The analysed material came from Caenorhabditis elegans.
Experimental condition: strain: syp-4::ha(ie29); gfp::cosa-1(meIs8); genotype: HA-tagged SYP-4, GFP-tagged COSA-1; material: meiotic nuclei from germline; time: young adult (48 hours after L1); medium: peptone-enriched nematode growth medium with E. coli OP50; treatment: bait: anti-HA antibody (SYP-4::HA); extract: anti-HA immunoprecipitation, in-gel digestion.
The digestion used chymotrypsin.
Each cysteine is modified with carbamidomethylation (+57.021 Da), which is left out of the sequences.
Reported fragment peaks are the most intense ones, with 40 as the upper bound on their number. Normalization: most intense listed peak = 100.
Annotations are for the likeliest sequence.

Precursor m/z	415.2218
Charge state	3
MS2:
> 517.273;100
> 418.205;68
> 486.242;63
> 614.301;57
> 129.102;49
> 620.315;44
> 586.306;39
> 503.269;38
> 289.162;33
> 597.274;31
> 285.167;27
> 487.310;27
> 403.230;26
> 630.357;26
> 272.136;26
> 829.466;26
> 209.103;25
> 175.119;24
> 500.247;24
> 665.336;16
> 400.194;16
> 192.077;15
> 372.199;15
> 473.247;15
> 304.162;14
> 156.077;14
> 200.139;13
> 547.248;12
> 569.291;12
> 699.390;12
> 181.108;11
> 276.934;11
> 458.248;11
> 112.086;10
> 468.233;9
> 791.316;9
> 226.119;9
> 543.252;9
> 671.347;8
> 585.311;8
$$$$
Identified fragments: 112.09 -> immonium R-NH3; 272.14 -> y(2)-NH3; 285.17 -> b(2); 289.16 -> y(2); 372.20 -> b(3); 400.19 -> y(3)-H2O; 418.21 -> y(3); 458.25 -> a(4); 468.23 -> b(4)-H2O; 486.24 -> b(4); 500.25 -> y(4)-NH3; 517.27 -> y(4); 586.31 -> a(5); 597.27 -> b(5)-NH3; 614.30 -> b(5); 630.36 -> y(5)
Ranking:
* RQSNQLVERN, probability 99%
Share of listed intensity explained: 55%
Bonds covered: 7 of 9
Protein: Synaptonemal complex protein 4 (syp-4, Q9N5K3)
Position in protein: 25-34
Observed mass: 1242.644 Da
Peptide ends: one end was not made by the enzyme